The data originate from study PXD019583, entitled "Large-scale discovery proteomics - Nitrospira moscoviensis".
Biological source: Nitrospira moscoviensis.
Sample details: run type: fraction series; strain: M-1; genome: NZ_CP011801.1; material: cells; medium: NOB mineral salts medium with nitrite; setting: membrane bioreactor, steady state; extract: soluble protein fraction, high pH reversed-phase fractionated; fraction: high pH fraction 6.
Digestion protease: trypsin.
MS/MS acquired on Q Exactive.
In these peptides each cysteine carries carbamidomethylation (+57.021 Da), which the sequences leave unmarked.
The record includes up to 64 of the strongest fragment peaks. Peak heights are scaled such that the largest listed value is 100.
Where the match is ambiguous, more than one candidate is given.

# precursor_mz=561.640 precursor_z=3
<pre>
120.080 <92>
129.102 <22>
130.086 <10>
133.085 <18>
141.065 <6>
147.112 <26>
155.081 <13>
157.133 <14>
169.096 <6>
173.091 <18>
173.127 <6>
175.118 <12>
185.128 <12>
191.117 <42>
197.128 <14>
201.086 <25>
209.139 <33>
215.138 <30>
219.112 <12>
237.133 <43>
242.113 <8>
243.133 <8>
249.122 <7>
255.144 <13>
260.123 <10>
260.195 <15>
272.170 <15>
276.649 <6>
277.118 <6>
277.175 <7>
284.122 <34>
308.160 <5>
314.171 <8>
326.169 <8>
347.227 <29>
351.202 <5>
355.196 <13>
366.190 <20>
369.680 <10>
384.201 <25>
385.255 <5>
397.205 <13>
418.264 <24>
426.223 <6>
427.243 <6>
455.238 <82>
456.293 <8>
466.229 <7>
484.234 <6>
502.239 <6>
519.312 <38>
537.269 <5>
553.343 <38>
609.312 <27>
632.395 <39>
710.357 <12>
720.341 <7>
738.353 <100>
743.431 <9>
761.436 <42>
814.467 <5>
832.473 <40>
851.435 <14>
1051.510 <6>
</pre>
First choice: HVFAPGELAELTASIK
ID confidence: high, 99%
Runners-up: nothing close
Molecular formula: C77H123N19O23
Backbone bonds with an ion: 14 of 15
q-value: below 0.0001
Source protein: Chromosomal partitioning protein ParB (parB, A0A0K2G720)
Protein positions: 45-60
Species: Nitrospira moscoviensis
Residues whose order the peaks leave open: H1-V2
Assignments: immonium F (120.080), y1-H2O (129.102), y1-NH3 (130.086), y1 (147.112), internal PG (155.081), internal LA-CO (157.133), internal AP (169.096), internal TA (173.091), internal LA (185.128), internal FA-CO (191.117), internal LT-H2O (197.128), internal AE (201.086), a2 (209.139), internal LT (215.138), internal FA (219.112), b2 (237.133), internal TAS-H2O (242.113), internal EL (243.133), internal TAS (260.123), y2 (260.195), b5++ (276.649), internal PGE (284.122), internal ELA (314.171), y3 (347.227), b3-H2O (366.190), b7++ (369.680), b3 (384.201), internal PGEL (397.205), y4 (418.264), b8++ (426.223), a4 (427.243), b4 (455.238), y5 (519.312), b6 (609.312), y6 (632.395), a7 (710.357), b7-H2O (720.341), b7 (738.353), y7-H2O (743.431), y7 (761.436), y8-H2O (814.467), y8 (832.473), b8 (851.435), b10 (1051.510)